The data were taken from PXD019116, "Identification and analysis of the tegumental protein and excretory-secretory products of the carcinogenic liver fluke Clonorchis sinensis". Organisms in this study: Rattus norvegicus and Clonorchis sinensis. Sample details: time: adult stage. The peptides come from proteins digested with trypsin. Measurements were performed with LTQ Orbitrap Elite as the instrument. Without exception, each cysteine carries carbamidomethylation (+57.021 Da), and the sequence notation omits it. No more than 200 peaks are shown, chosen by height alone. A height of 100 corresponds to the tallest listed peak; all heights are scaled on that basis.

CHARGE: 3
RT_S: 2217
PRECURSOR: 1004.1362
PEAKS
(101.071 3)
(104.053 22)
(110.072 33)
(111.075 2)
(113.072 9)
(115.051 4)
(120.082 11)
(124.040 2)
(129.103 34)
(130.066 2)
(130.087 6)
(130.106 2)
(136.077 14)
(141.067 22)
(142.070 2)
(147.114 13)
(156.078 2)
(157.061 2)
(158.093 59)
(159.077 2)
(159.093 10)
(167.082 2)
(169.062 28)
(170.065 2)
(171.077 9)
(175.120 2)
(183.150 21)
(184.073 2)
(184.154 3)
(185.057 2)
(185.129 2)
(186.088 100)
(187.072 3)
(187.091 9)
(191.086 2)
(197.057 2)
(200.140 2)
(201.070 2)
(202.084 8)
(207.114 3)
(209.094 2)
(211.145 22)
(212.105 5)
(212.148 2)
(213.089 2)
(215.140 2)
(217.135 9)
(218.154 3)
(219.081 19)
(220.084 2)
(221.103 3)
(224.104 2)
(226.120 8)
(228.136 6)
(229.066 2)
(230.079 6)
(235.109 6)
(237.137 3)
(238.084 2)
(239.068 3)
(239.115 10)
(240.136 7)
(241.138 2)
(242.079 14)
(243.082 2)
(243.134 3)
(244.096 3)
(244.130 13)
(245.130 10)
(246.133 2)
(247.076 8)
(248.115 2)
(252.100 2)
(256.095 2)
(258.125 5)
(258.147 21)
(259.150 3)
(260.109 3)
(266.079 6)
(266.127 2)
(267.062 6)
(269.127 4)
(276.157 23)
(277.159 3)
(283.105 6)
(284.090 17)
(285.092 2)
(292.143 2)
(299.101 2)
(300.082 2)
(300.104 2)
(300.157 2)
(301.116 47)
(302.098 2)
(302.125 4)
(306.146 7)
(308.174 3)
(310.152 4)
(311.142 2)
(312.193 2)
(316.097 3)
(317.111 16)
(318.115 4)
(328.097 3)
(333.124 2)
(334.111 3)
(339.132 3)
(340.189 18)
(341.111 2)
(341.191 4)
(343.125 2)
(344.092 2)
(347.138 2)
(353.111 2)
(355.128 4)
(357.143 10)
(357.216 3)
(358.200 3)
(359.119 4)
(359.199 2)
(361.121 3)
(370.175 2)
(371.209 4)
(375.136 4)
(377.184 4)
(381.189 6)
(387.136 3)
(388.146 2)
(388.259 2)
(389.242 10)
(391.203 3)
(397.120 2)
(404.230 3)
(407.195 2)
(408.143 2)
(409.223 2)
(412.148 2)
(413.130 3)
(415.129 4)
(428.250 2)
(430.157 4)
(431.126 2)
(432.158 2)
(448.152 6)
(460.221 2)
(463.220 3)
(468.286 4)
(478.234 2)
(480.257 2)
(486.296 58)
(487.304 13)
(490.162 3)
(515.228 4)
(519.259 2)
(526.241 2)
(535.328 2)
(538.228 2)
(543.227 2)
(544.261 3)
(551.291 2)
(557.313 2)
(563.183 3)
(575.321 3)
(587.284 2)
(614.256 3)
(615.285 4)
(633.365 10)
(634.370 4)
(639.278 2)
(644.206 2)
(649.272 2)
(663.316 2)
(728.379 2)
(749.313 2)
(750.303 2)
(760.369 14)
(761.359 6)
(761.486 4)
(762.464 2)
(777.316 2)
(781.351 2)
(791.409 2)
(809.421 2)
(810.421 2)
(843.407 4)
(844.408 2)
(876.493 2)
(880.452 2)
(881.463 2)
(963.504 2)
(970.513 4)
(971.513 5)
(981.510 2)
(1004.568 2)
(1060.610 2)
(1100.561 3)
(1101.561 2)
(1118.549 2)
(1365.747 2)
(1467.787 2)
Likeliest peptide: NADMSNDMQDDAVHTAAYALDKFPLEK (good, 90%)
Mods: none; Elemental formula: C128H196N34O46S2; Calculated mass: 3009.3484 Da; Error: +12.7 ppm; Bonds covered: 11 of 26; From protein: Dynein light chain (CLF_108369, G7YRK2); Observed mass: 3009.387 Da
Explained peaks:
  147.114 y1
  276.157 y2
  389.242 y3
  486.296 y4
  633.365 y5
  876.493 y7
  1060.610 y9
  1365.747 y12
  186.088 b2
  301.116 b3
  432.158 b4
  129.103 y1-H2O
  130.087 y1-NH3
  258.147 y2-H2O
  468.286 y4-H2O
  169.062 b2-NH3
  283.105 b3-H2O
  284.090 b3-NH3
  415.129 b4-NH3
  158.093 a2
  159.077 internal AD-CO
  183.150 internal PL-CO
  184.073 internal SN-H2O
  185.129 internal AL
  187.072 internal AD
  191.086 internal MS-CO
  201.070 internal MS-H2O
  202.084 internal SN
  207.114 internal AY-CO
  211.145 internal PL
  215.140 internal LE-CO
  217.135 internal FP-CO
  219.081 internal MS
  221.103 internal HT-H2O
  230.079 internal ND
  235.109 internal AY
  237.137 internal VH
  239.115 internal HT
  243.134 internal LE
  244.096 internal QD
  244.130 internal DK
  245.130 internal FP
  247.076 internal DM
  260.109 internal MQ
  292.143 internal HTA-H2O
  299.101 internal SND-H2O
  300.157 internal ALD
  302.098 internal DDA
  306.146 internal AAY
  308.174 internal AVH
  310.152 internal HTA
  316.097 internal DMS-H2O
  317.111 internal SND
  318.115 internal ADM
  333.124 internal MSN
  334.111 internal DMS
  340.189 internal PLE
  357.216 internal LDK
  359.119 internal QDD
  361.121 internal NDM
  375.136 internal DMQ
  377.184 internal AAYA
  381.189 internal HTAA
  391.203 internal DKF
  407.195 internal TAAY
  409.223 internal AVHT
  428.250 internal ALDK
  430.157 internal QDDA
  448.152 internal DMSN
  463.220 internal YALD
  490.162 internal DMQD
  101.071 immonium Q
  104.053 immonium M
  110.072 immonium H
  120.082 immonium F
  136.077 immonium Y
  111.075 immonium H isotope
  130.106 y1-H2O isotope
  170.065 b2-NH3 isotope
  184.154 internal PL-CO isotope
  187.091 b2 isotope
  212.148 internal PL isotope
  220.084 internal MS isotope
  246.133 internal FP isotope
  259.150 y2-H2O isotope
  277.159 y2 isotope
  285.092 b3-NH3 isotope
  341.191 internal PLE isotope
  634.370 y5 isotope